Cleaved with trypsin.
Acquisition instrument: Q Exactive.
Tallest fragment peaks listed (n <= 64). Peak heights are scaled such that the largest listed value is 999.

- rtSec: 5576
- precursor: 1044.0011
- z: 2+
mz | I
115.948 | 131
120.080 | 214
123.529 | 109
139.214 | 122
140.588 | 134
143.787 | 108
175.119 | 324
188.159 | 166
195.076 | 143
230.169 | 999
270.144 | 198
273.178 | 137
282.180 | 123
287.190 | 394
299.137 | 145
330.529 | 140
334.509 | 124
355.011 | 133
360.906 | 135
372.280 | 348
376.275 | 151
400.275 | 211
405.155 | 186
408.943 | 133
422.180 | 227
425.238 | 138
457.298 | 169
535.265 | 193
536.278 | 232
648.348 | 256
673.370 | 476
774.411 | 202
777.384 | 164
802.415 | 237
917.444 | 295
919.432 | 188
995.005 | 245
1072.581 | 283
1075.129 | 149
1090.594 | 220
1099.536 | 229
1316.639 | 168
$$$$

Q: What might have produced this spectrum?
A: (tmt)-GLGTDEDS(ph)LIEIIC(cam)SR - 0.99

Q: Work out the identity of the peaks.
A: 230.169 cleaved tag | 673.370 b5 | 287.190 b1 | 372.280 a2 | 175.119 y1 | 917.444 b7 | 1072.581 y9-H3PO4 | 648.348 y5 | 995.005 parent-H3PO4++ | 802.415 b6 | 1099.536 b9-H3PO4 | 422.180 y3 | 400.275 b2 | 535.265 y4 | 405.155 y3-NH3 | 457.298 b3 | 1316.639 y11-H3PO4 | 777.384 y6

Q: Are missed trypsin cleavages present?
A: None present.

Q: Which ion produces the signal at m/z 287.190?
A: m/z 287.190 is identified as b1, representing the first residue (G), charge 1+.